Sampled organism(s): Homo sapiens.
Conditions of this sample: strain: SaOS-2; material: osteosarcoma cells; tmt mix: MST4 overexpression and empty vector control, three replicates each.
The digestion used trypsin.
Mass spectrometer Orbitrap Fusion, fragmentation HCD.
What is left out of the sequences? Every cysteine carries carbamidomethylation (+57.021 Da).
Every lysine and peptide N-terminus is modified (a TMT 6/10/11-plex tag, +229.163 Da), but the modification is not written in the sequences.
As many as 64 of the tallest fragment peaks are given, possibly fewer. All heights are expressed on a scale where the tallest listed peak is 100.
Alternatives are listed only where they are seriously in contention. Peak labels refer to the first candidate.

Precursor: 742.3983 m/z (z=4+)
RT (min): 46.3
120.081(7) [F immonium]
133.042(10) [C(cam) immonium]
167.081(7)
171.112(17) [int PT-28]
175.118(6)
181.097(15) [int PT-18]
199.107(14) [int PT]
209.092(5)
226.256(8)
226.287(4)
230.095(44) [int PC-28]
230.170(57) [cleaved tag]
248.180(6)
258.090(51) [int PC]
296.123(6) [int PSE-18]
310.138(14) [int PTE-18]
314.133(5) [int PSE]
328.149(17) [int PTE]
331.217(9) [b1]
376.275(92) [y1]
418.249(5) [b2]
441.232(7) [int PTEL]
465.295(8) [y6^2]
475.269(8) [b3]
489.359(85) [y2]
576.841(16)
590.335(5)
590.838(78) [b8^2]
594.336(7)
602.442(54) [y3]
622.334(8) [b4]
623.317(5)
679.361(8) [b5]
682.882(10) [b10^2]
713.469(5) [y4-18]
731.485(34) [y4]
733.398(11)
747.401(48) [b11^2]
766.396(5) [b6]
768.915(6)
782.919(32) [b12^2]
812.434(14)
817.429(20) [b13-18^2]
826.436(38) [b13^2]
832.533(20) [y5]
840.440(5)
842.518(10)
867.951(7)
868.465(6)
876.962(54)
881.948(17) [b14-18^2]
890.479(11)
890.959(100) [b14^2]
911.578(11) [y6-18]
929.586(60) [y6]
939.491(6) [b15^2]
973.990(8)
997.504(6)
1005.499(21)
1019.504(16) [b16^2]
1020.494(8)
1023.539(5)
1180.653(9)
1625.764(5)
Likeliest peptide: TSGFGSGKPSEASEPCPTELLK [99%]
PTMs: only the fixed ones
Chemical formula: C121[13C]12H215N28[15N]3O42S
From protein: Microtubule cross-linking factor 1 (MTCL1, Q9Y4B5)
Position in protein: 785-806
Species: Homo sapiens
Order not fixed by the main ion series: G7-K8, P9-S10